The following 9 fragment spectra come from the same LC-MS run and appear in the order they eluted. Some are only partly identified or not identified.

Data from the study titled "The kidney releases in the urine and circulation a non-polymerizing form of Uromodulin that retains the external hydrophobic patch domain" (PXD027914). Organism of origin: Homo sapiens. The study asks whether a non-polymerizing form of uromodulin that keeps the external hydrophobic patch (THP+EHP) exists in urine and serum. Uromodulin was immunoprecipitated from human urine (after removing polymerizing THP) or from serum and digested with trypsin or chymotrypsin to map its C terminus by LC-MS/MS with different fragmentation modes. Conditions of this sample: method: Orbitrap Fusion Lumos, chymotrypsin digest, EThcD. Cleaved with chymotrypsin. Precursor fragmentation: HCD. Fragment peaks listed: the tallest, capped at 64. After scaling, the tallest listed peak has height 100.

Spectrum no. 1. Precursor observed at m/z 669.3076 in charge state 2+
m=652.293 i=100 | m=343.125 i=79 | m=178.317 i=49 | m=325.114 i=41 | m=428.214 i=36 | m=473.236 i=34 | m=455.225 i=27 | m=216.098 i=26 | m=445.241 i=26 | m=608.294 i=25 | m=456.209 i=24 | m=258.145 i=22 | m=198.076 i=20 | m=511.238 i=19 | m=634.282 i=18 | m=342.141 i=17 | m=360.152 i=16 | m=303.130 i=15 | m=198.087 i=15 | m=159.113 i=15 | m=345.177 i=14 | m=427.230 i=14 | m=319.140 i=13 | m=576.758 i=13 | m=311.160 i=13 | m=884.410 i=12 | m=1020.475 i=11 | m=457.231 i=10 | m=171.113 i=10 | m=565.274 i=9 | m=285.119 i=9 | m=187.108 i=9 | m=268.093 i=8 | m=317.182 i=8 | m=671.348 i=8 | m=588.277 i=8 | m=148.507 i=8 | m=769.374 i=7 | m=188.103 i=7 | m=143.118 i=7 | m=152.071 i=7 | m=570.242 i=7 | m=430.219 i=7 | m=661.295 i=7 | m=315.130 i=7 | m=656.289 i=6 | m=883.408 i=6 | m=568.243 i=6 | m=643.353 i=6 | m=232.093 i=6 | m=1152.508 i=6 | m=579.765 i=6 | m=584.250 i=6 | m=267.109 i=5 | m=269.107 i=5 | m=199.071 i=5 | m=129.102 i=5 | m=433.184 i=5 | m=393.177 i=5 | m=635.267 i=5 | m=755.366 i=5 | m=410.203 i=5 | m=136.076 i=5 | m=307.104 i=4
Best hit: SVMHEALHNHY
Estimated probability: 0.90
Modifications: none
Elemental formula: C58H84N18O17S
Calculated mass: 1336.5983 Da
Bond coverage: 7 of 10
Neutral mass: 1336.601 Da
Annotation:
319.140: y2
433.184: y3
570.242: y4
883.408: y7
1020.475: y8
187.108: b2
584.250: b5
159.113: a2
136.076: imm. Y

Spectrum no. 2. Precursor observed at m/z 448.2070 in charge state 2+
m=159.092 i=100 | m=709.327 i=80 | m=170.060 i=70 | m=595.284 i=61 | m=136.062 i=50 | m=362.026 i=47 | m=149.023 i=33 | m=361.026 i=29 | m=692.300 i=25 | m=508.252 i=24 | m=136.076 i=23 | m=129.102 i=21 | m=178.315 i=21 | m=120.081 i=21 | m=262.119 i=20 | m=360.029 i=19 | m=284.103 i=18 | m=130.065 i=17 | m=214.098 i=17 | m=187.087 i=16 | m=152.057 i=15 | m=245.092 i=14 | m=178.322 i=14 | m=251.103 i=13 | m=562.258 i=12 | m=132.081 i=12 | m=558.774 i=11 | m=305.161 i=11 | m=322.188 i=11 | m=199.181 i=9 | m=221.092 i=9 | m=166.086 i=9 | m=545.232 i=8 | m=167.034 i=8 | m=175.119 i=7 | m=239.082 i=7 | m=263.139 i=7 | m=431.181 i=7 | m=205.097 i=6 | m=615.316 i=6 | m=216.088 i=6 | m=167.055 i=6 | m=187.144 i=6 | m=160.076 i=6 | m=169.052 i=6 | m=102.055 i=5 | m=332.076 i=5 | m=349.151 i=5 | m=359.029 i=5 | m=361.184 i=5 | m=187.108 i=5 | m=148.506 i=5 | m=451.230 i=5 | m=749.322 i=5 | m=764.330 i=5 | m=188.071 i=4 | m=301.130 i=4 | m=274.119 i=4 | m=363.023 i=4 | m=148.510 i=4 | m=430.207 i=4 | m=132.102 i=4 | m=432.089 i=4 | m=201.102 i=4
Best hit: WNSGERF
Estimated probability: 0.99
Modifications: none
Elemental formula: C40H54N12O12
Calculated mass: 894.3984 Da
Bond coverage: 6 of 6
Source protein: Immunoglobulin heavy constant mu (IGHM, P01871)
Neutral mass: 894.399 Da
Annotation:
166.086: y1
322.188: y2
451.230: y3
508.252: y4
595.284: y5
709.327: y6
301.130: b2
305.161: y2-NH3
692.300: y6-NH3
284.103: b2-NH3
430.207: internal SGER
102.055: imm. E
120.081: imm. F
159.092: imm. W

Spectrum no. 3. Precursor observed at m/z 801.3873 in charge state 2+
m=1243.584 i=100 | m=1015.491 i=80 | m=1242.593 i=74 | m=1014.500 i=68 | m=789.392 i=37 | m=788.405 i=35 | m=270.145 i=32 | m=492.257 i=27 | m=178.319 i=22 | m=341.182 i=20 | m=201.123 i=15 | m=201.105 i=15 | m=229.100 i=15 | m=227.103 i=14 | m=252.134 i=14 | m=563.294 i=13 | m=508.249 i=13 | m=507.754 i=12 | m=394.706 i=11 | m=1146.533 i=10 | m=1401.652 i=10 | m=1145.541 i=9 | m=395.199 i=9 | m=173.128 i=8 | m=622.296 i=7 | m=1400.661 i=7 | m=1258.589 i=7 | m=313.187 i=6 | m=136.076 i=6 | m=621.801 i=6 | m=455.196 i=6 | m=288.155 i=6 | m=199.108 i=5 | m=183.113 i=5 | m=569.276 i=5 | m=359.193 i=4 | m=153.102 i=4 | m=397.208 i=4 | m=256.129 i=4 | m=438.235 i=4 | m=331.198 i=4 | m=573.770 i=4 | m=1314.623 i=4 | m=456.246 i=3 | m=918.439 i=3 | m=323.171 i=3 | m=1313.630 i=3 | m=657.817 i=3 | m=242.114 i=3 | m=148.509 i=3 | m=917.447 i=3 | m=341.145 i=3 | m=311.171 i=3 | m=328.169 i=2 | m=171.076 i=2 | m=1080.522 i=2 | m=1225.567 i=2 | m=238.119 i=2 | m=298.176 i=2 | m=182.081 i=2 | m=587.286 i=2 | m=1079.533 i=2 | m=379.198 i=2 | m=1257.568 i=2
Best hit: VTSAPMPEPQ[Deamidated]APGRY
Estimated probability: 0.95
Modifications: deamidation on Q10
Elemental formula: C70H108N18O23S
Calculated mass: 1600.7555 Da
Bond coverage: 11 of 14
Neutral mass: 1600.760 Da
Annotation:
182.081: y1
395.199: y3
492.257: y4
563.294: y5
789.392: y7
918.439: y8
1015.491: y9
508.249: y9²⁺
1146.533: y10
573.770: y10²⁺
1243.584: y11
622.296: y11²⁺
1314.623: y12
657.817: y12²⁺
1401.652: y13
201.123: b2
288.155: b3
359.193: b4
456.246: b5
587.286: b6
1225.567: y11-H2O
183.113: b2-H2O
270.145: b3-H2O
341.182: b4-H2O
438.235: b5-H2O
569.276: b6-H2O
173.128: a2
331.198: a4
199.108: internal PE-CO
201.105: internal PM-CO
227.103: internal PE
229.100: internal PM
238.119: internal SAP-H2O
256.129: internal SAP
455.196: internal PMPE
136.076: imm. Y

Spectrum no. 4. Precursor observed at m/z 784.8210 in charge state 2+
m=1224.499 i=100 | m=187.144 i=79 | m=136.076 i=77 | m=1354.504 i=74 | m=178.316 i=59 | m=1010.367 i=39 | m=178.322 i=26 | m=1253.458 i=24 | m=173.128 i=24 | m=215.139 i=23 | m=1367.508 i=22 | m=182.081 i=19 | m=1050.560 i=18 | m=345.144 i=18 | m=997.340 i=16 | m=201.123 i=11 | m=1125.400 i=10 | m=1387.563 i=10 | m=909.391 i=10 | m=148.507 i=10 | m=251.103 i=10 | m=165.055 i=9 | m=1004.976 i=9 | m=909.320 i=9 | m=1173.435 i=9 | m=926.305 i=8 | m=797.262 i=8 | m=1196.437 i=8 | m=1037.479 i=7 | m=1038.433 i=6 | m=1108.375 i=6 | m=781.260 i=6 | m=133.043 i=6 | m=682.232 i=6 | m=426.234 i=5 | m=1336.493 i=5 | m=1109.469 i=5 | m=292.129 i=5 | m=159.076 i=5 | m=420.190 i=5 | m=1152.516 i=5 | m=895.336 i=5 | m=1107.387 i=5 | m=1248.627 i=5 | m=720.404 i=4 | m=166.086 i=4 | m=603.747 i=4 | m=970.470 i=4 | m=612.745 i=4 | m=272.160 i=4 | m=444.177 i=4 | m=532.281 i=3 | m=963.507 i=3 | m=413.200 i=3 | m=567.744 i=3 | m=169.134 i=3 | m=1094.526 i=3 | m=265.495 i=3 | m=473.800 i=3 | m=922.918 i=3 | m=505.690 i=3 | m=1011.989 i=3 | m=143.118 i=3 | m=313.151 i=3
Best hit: TITGAQAEDEADYY, carrying a sodium ion in place of a proton (+21.982 Da) at an undetermined site
Estimated probability: 0.90
Neutral mass: 1567.627 Da
Annotation:
182.081: y1
345.144: y2
682.232: y5
797.262: y6
926.305: y7
997.340: y8
1125.400: y9
1196.437: y10
1253.458: y11
1354.504: y12
215.139: b2
1038.433: b10
1109.469: b11
1224.499: b12
1387.563: b13
1107.387: y9-H2O
1108.375: y9-NH3
1336.493: y12-H2O
426.234: b5-H2O
187.144: a2
159.076: internal TG
272.160: internal ITG
136.076: imm. Y

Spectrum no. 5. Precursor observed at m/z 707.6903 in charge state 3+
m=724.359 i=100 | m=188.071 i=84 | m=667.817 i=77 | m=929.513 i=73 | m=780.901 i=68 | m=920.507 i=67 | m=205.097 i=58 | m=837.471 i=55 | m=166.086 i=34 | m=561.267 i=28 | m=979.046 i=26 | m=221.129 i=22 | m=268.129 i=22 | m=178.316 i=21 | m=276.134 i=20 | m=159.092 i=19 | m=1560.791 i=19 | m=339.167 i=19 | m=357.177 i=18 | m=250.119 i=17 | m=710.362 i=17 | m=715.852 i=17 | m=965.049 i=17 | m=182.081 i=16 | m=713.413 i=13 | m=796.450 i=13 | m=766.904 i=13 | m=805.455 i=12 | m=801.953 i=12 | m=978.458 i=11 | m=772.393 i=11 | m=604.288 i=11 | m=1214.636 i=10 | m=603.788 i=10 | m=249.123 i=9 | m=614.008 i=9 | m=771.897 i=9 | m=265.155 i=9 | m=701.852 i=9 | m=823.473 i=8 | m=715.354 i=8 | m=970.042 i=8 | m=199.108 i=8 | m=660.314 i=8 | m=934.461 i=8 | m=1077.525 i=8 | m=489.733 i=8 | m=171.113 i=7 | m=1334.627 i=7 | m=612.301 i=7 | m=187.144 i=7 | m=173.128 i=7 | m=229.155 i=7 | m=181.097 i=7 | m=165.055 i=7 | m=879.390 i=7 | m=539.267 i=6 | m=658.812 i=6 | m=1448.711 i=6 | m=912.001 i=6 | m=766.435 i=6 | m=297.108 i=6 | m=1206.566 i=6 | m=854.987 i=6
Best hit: KHTTC[Carbamidomethyl]NHVVEQLLPTSAW
Estimated probability: 0.99
Modifications: carbamidomethylation on C5
Elemental formula: C93H145N27O28S
Calculated mass: 2120.0473 Da
Bond coverage: 9 of 17
Source protein: IgGFc-binding protein (FCGBP, Q9Y6R7)
Neutral mass: 2120.049 Da
Annotation:
205.097: y1
276.134: y2
561.267: y5
879.390: b7
978.458: b8
489.733: b8²⁺
1077.525: b9
539.267: b9²⁺
1206.566: b10
603.788: b10²⁺
1334.627: b11
667.817: b11²⁺
724.359: b12²⁺
1560.791: b13
780.901: b13²⁺
658.812: b11-H2O²⁺
715.354: b12-H2O²⁺
715.852: b12-NH3²⁺
771.897: b13-H2O²⁺
772.393: b13-NH3²⁺
171.113: internal PT-CO
181.097: internal PT-H2O
199.108: internal PT
339.167: internal VEQ-H2O
357.177: internal VEQ
159.092: imm. W
604.288: b10²⁺ M+1

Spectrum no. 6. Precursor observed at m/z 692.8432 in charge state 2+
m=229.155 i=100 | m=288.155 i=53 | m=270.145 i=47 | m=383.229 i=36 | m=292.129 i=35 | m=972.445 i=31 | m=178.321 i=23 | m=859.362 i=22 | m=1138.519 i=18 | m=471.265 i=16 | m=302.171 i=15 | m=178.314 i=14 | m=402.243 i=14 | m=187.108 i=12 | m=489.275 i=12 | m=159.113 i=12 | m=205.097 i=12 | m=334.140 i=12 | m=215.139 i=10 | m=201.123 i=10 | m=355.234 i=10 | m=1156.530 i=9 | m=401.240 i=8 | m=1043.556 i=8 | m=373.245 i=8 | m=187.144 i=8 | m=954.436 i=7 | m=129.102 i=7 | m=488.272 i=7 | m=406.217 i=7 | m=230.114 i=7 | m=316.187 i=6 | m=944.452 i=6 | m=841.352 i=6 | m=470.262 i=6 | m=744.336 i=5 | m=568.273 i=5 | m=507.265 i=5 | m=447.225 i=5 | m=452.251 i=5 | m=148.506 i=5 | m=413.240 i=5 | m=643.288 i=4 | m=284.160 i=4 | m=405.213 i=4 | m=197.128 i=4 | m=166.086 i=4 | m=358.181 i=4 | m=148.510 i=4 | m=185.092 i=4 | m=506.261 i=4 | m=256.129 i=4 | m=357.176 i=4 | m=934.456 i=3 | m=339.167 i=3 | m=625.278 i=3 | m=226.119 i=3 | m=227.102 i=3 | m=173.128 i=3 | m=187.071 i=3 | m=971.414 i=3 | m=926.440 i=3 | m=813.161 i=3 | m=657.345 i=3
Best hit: TCTVTHTDLPSPL
Estimated probability: 0.98
Modifications: none
Elemental formula: C59H97N15O21S
Calculated mass: 1383.6704 Da
Bond coverage: 6 of 12
Neutral mass: 1383.672 Da
Annotation:
229.155: y2
316.187: y3
413.240: y4
643.288: b6
744.336: b7
859.362: b8
972.445: b9
1156.530: b11
625.278: b6-H2O
841.352: b8-H2O
954.436: b9-H2O
1138.519: b11-H2O
944.452: a9
284.160: internal TVT-H2O
302.171: internal TVT

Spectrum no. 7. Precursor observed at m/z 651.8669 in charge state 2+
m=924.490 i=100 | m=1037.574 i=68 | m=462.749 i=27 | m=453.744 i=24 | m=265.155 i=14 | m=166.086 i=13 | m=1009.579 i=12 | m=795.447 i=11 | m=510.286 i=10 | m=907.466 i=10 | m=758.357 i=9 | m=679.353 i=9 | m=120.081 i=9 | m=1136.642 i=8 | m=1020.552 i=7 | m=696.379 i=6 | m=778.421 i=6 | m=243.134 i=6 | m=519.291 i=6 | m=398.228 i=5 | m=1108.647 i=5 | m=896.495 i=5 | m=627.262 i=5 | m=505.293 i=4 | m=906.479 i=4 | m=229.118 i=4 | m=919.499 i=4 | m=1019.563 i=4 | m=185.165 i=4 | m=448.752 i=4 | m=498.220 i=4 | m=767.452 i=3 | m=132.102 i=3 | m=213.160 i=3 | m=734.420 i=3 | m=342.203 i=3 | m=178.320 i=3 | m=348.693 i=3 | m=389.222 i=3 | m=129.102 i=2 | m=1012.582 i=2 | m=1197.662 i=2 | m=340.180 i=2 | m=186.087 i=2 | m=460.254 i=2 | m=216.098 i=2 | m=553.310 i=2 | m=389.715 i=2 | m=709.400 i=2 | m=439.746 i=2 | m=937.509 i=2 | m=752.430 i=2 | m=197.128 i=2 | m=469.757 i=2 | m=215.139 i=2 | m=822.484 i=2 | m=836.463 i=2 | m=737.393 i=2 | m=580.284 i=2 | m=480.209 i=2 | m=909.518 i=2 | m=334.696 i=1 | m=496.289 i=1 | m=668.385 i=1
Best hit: QSGPRAVVELVF isolated at M+1
Estimated probability: 0.99
Modifications: none
Elemental formula: C59H96N16O17
Calculated mass: 1300.7139 Da
Bond coverage: 6 of 11
Source protein: IgGFc-binding protein (FCGBP, Q9Y6R7)
Neutral mass: 1301.719 Da (M+1 peak)
Annotation:
166.086: y1
265.155: y2
216.098: b2
696.379: b7
348.693: b7²⁺
795.447: b8
398.228: b8²⁺
924.490: b9
462.749: b9²⁺
1037.574: b10
519.291: b10²⁺
1136.642: b11
1012.582: y9-NH3
580.284: b6-NH3
679.353: b7-NH3
340.180: b7-NH3²⁺
778.421: b8-NH3
389.222: b8-H2O²⁺
389.715: b8-NH3²⁺
906.479: b9-H2O
907.466: b9-NH3
453.744: b9-H2O²⁺
1019.563: b10-H2O
1020.552: b10-NH3
510.286: b10-H2O²⁺
668.385: a7
767.452: a8
896.495: a9
1009.579: a10
1108.647: a11
185.165: internal LV-CO
213.160: internal LV
215.139: internal EL-CO
229.118: internal VE
243.134: internal EL
342.203: internal VEL
120.081: imm. F

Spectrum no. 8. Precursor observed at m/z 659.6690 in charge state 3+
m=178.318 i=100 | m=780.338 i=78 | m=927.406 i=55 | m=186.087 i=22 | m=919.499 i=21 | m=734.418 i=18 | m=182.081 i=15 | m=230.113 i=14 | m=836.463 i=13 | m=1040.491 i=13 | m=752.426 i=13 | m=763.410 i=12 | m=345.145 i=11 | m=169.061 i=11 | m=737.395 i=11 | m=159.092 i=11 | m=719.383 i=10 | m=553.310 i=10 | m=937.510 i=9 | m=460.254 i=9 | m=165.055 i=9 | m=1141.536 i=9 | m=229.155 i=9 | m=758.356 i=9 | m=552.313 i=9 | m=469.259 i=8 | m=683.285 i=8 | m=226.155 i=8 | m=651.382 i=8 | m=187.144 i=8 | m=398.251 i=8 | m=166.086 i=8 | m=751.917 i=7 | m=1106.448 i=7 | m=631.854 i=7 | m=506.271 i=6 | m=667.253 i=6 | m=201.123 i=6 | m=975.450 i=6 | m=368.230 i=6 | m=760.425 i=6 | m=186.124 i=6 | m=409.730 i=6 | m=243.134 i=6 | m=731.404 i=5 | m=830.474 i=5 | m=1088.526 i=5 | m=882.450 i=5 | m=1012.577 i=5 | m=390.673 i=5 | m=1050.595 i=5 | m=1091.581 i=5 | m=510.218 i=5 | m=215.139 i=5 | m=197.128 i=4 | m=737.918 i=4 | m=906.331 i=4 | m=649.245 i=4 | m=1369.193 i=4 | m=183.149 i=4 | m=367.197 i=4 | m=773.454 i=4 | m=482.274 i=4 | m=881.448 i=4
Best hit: GQPKAAPSVTLFPPSSEEL plus a sodium ion in place of a proton (+21.982 Da), site not determined
Estimated probability: 0.90
Neutral mass: 1975.985 Da
Annotation:
683.285: y6
780.338: y7
927.406: y8
1040.491: y9
1141.536: y10
186.087: b2
482.274: b5
553.310: b6
737.395: b8
836.463: b9
937.510: b10
469.259: b10²⁺
1050.595: b11
243.134: y2-H2O
169.061: b2-NH3
719.383: b8-H2O
409.730: b9-H2O²⁺
919.499: b10-H2O
460.254: b10-H2O²⁺
187.144: internal TL-CO
197.128: internal TL-H2O
201.123: internal VT
215.139: internal TL
226.155: internal PK
368.230: internal PKAA
552.313: internal PKAAPS
649.245: internal PPSSE[Cation:Na]E

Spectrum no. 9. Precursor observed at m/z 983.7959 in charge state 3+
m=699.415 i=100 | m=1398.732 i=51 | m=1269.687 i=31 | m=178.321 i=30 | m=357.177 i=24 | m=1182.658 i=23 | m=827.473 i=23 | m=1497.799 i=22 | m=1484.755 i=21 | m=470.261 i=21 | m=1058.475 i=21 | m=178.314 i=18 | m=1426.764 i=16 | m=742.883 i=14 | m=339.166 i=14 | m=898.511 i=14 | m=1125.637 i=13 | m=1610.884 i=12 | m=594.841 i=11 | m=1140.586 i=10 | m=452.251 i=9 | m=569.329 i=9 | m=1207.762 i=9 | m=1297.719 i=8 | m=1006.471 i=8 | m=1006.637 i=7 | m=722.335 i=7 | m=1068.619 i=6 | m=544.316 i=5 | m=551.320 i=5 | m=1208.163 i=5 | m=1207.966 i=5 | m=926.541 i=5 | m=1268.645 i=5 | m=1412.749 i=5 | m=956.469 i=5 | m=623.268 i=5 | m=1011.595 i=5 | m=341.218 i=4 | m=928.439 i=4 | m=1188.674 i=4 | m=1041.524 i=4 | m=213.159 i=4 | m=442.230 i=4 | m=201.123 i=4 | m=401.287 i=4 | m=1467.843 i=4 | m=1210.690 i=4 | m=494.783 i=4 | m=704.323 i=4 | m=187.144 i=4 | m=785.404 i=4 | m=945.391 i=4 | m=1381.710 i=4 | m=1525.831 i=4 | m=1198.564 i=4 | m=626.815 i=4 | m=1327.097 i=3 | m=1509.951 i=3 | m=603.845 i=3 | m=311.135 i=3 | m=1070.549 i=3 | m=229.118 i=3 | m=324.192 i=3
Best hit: unknown
Neutral mass: 2948.366 Da